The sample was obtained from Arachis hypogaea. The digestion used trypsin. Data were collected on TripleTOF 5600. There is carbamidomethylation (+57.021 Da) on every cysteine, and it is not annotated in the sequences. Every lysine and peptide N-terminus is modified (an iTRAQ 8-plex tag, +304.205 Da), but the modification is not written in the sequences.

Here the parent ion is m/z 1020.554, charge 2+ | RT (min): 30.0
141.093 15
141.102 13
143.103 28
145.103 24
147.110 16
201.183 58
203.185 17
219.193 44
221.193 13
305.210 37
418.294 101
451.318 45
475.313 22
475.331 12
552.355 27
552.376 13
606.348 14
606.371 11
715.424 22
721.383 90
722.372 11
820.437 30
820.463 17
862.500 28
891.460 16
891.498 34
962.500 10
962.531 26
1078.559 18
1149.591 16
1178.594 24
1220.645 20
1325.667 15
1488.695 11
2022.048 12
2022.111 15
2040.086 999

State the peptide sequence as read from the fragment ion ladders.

The precursor ion at m/z 1020.554 carries charge 2+, so its neutral mass is 2039.093 Da.

y series, read from the C-terminus, beginning at water plus a proton (19.018):
y1 451.318: +432.300 = K(+304.21)
y2 552.376: +101.058 = T
y3 715.424: +163.048 = Y
y4 862.500: +147.076 = F
y6 1078.559: +216.059 = tentatively D + T, or E + S, order unknown
y7 1149.591: +71.032 = A
y8 1220.645: +71.054 = A
MH+ exceeds the last y ion by 819.46, corresponding to a gap (residues unknown)

The b series goes from the N-terminus, and its starting value is a proton (1.007):
b1 418.294: +417.287 = L/I with the terminal +304.21
b2 475.313: +57.019 = G
b3 606.348: +131.035 = M
b4 721.383: +115.035 = D
b5 820.463: +99.080 = V
b6 891.498: +71.035 = A
b7 962.531: +71.033 = A
b9 1178.594: +216.063 = tentatively D + T, or E + S, order unknown
b10 1325.667: +147.073 = F
Mass difference, last b ion to MH+ minus H2O: 696.42 = a gap (residues unknown)

These steps get as far as LGMDVAA<gap 216.063>FYTK, leaving the gaps open. L = Leu or Ile.

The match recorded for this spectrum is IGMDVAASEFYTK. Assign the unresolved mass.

216.063: SE, 216.075 by calculation
Peptide mass: 2039.086 Da (calculated).

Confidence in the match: 0.99
Identified fragments: 2040.086: prec | 418.294: b1 | 721.383: b4 | 451.318: y1 | 305.210: tag ion | 891.498: b6 | 862.500: y4 | 962.531: b7 | 1178.594: b9 | 715.424: y3 | 475.313: b2 | 1220.645: y8 | 1078.559: y6 | 820.463: b5 | 1149.591: y7 | 1325.667: b10 | 606.348: b3 | 552.376: y2